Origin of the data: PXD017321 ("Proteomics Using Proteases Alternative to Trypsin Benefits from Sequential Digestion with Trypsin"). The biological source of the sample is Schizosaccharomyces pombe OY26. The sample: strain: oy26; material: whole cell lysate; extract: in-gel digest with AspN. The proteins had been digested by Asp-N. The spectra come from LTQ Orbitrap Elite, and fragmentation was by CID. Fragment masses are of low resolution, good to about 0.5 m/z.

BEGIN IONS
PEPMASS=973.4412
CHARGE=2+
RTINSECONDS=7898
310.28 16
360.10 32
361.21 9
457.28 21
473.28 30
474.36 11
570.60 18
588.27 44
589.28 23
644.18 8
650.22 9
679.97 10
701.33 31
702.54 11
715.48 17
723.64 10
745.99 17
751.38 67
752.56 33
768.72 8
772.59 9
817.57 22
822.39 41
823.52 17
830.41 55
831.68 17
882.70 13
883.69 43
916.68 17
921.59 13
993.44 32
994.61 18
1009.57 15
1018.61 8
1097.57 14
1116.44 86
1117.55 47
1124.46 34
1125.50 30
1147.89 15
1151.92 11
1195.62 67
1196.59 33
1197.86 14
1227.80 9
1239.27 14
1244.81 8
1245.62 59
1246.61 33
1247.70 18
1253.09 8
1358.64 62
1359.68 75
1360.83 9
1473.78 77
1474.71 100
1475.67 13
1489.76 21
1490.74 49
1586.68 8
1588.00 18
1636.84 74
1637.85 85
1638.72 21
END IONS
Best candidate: DPFIDLEYMAYMFKY
P(correct): 99%
Chemical formula: C94H128N16O25S2 | Calculated mass: 1944.8678 Da | Precursor mass error: +0.0 ppm | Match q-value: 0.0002 | Order not fixed by the main ion series: D1-F3, Y11-M12, K14-Y15
Interpreted peaks: {"y2": 310.28, "b3": 360.10, "b3 isotope": 361.21, "y3": 457.28, "b4": 473.28, "b4 isotope": 474.36, "y4 or b5": 588.27, "y10++": 679.97, "b6": 701.33, "y5": 751.38, "y5 isotope": 752.56, "y6": 822.39, "y6 isotope": 823.52, "b7": 830.41, "b8": 993.44, "b8 isotope": 994.61, "y8": 1116.44, "y8 isotope": 1117.55, "b9": 1124.46, "b9 isotope": 1125.50, "b10": 1195.62, "b10 isotope": 1196.59, "y9": 1245.62, "y9 isotope": 1246.61, "y10": 1358.64, "y11": 1473.78, "b12": 1489.76, "y12": 1586.68, "b13": 1636.84, "b13 isotope": 1637.85}